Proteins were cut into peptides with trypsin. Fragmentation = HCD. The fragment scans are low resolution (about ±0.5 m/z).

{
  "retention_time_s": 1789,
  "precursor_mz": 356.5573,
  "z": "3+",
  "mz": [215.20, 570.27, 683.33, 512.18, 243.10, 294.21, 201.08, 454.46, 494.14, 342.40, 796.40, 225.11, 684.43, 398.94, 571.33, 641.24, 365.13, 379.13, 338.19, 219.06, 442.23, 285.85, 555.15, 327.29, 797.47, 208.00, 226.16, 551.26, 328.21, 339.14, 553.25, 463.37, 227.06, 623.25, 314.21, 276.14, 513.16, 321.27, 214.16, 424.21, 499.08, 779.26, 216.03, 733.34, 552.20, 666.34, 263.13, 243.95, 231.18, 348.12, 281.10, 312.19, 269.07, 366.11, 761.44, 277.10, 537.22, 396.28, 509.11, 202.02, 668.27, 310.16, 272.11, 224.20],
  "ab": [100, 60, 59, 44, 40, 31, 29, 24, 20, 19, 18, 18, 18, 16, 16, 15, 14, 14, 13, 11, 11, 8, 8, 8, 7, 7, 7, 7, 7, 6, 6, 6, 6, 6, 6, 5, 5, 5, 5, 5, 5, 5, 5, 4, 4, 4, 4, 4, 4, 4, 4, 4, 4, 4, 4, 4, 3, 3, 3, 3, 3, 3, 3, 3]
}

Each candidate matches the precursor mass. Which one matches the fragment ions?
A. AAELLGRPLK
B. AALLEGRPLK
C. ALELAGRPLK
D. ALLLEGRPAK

The answer is AAELLGRPLK, option A. Match counts for b and y ions: 11 for A, 6 for B, 9 for C and 2 for D.

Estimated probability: 0.99
Fragment ions: 570.27 = y5 | 683.33 = y6 | 243.10 = y2-NH3 | 342.40 = y6++ | 796.40 = y7 | 684.43 = y6 M+1 | 398.94 = y7++ | 571.33 = y5 M+1 | 285.85 = y5++ | 555.15 = b6 | 797.47 = y7 M+1 | 463.37 = y8++ | 272.11 = b3